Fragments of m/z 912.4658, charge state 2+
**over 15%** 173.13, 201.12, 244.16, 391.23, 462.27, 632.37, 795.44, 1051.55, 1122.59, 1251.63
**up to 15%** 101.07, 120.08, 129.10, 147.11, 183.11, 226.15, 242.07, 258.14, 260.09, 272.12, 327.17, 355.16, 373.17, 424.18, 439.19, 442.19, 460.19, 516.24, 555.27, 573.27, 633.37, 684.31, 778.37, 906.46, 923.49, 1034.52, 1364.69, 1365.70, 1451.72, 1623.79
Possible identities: {"TVGDSLEAQQYGIAFPK": 0.99}
PTMs: none | Share of listed intensity explained: 89% | Backbone bonds with an ion: 13 of 16 | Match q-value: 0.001 | Measured neutral mass: 1822.917 Da | Residues whose order the peaks leave open: T1-V2, S5-L6, G12-I13
Peak annotations: 173.13 a(2); 244.16 y(2); 1122.59 y(10); 201.12 b(2); 1251.63 y(11); 391.23 y(3); 462.27 y(4); 632.37 y(6); 795.44 y(7); 1051.55 y(9); 923.49 y(8); 147.11 y(1); 260.09 internal-GDS; 129.10 y(1)-H2O; 373.17 b(4); 226.15 y(2)-H2O; 355.16 b(4)-H2O; 101.07 Q immonium; 1623.79 y(15); 1034.52 y(9)-NH3; 183.11 b(2)-H2O; 442.19 b(5)-H2O; 906.46 y(8)-NH3; 120.08 F immonium; 272.12 internal-VGD; 684.31 b(7)-H2O; 258.14 b(3); 555.27 b(6)-H2O; 242.07 internal-GDS-H2O

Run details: The digestion used trypsin. Analysis was carried out on Q Exactive HF-X.